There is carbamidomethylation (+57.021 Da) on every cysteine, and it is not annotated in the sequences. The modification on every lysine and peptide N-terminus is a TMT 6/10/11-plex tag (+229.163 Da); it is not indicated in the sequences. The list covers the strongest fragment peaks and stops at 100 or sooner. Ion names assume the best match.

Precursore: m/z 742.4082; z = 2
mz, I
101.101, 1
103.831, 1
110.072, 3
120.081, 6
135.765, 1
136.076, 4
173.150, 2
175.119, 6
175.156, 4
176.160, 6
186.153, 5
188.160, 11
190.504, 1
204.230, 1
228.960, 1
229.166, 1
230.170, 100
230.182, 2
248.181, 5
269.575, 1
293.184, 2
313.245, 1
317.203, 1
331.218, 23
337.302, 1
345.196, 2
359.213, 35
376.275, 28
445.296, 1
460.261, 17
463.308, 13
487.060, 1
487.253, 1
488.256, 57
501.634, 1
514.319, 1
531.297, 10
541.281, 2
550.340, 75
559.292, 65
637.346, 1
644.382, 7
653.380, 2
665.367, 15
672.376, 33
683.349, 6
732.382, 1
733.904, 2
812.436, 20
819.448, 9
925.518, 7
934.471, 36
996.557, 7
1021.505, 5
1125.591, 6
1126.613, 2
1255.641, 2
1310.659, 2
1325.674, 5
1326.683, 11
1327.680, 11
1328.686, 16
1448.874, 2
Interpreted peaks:
m/z 120.08: imm F
m/z 230.17: intact tag
m/z 331.22: a1
m/z 359.21: b1
m/z 376.28: y1
m/z 445.30: y2-H2O
m/z 460.26: a2
m/z 463.31: y2
m/z 488.26: b2
m/z 531.30: a3
m/z 541.28: b3-H2O
m/z 550.34: y3
m/z 559.29: b3
m/z 644.38: a4
m/z 665.37: y4
m/z 672.38: b4
m/z 812.44: y5
m/z 819.45: b5
m/z 925.52: y6
m/z 934.47: b6
m/z 996.56: y7
m/z 1021.51: b7
m/z 1125.59: y8
Top hit: EEAIFDSSK, probability 99%
Modifications: only the fixed ones
Chemical formula: C60[13C]8H108N12[15N]2O22
Backbone bonds with an ion: 8 of 8
From protein: Titin (Ttn, A2ASS6)
Residues: 14465-14473
Termini: one end was not made by the enzyme
Residues the ladder does not order: none

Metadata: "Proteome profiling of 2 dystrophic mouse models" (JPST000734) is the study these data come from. Organism of origin: Mus musculus. enzyme=trypsin. MS instrument: Q Exactive | fragmentation: HCD.